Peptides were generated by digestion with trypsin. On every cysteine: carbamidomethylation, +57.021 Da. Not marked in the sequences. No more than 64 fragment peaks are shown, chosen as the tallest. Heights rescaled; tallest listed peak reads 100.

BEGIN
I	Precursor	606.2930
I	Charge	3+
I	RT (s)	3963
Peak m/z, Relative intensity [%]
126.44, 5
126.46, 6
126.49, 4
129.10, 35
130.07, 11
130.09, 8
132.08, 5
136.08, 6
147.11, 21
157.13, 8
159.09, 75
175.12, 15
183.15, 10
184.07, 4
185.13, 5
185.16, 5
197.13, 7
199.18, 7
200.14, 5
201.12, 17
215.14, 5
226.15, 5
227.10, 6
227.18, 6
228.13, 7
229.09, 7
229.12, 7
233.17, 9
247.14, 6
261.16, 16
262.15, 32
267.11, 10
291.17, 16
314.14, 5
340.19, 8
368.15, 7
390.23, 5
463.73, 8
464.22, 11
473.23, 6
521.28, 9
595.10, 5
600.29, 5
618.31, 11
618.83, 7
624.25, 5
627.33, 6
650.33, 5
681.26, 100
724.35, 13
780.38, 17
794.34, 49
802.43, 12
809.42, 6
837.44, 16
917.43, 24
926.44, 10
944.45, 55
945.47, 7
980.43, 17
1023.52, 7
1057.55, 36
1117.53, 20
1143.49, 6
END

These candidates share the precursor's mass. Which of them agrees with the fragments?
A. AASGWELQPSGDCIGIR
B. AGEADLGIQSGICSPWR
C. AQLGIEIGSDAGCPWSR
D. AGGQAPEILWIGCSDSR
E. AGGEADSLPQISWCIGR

The answer is D, AGGQAPEILWIGCSDSR.

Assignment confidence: firm
Peak assignments: W immonium = 159.09; y1 = 175.12; internal IL-CO = 199.18; internal PE = 227.10; internal IL = 227.18; y2 = 262.15; b4 = 314.14; internal PEI = 340.19; b5-NH3 = 368.15; y4 = 464.22; p-H2O³⁺ = 600.29; y5 = 624.25; y6 = 681.26; b8 = 724.35; y7 = 794.34; b9 = 837.44; y8 = 980.43; b10 = 1023.52